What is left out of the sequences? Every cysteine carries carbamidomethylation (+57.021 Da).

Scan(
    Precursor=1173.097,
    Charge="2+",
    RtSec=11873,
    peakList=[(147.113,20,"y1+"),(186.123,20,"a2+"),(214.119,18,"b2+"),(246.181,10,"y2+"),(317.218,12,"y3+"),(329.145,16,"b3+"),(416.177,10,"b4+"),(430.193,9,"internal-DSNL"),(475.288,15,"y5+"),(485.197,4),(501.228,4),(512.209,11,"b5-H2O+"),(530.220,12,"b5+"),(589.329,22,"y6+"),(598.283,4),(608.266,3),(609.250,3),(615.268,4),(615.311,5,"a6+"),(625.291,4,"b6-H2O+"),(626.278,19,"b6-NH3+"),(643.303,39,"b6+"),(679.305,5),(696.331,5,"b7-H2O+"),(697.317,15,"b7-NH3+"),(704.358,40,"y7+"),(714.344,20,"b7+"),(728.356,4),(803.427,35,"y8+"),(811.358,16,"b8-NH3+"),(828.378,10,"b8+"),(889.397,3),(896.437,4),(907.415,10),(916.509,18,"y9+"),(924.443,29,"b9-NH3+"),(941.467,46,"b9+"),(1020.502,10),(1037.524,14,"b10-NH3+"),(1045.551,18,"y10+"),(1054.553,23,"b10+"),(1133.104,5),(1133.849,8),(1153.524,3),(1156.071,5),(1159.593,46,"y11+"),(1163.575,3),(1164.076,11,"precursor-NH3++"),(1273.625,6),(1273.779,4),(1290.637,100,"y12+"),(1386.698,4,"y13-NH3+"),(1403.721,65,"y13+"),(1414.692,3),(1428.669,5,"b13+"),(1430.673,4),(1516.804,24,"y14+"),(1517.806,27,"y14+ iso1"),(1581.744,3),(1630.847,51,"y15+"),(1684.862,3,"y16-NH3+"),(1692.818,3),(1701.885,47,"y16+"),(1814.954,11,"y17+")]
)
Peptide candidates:
  NVDSNLANLIMNEIVDNGTAVK picked at isotope +1 (fairly confident)
Mods: none
Calculated monoisotopic mass: 2343.1740 Da
Matched intensity: 90%
Protein match: Spastin (SPAST, Q9UBP0)
Protein's organism: Homo sapiens

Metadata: The sample under study is from Homo sapiens. Sample conditions: material: cells; strain: 143B.TK- and its rho0 derivative (mixed); method: SILAC labelling, Q Exactive; silac mix: rho0 cells versus parental 143B.TK- cells. Digestion protease: trypsin. Peptide fragmentation: HCD.